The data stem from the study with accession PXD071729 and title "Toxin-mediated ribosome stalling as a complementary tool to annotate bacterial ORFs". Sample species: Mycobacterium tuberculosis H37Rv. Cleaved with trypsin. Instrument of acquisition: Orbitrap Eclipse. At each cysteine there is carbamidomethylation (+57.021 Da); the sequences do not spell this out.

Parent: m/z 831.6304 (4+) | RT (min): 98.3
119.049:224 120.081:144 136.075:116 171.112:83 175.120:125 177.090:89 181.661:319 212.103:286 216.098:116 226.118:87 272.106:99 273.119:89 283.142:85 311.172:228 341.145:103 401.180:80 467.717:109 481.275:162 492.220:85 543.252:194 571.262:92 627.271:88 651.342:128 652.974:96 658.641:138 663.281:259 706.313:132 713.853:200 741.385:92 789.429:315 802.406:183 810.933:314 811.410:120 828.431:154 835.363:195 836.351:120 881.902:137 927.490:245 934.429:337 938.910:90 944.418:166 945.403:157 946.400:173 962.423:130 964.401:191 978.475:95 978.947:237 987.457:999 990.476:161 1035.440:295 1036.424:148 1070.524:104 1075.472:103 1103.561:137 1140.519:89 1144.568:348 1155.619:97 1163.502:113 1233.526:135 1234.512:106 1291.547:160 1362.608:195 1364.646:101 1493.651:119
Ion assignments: y5 = 543.252, y6 +Y = 706.313, y7 +E = 835.363, y8 +E = 964.401, y9 +A = 1035.440, y10 +Q = 1163.502, y11 +Q = 1291.547, y12 +A = 1362.608, y13 +M = 1493.651, y16(2+) +VGL = 881.902, y17(2+) +N = 938.910, y18(2+) +P = 987.457, y18(3+) = 658.641, b2 +TN = 216.098, b3 +G = 273.119, b4 +Q = 401.180, b6 +FD = 663.281, b9 +PTT = 962.423, y8-H2O = 946.400, y18-NH3(2+) = 978.947, b9-H2O = 944.418, b9-NH3 = 945.403, b10-H2O = 1075.472, b12-H2O = 1233.526, b12-NH3 = 1234.512, a9 = 934.429, GL internal = 171.112, PN internal = 212.103, VPN internal = 311.172, PNVGL internal = 481.275, imm. F = 120.081, imm. Y = 136.075
Peptide call: TNGQFDPTTMGTVPNVGLMAQQAEEYGSHDK
Match confidence: 99%
Modifications: none; Formula: C140H215N39O51S2; Cleavages seen: 17 of 30; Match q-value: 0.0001; Species: Mycobacterium tuberculosis; Precursor neutral mass: 3322.492 Da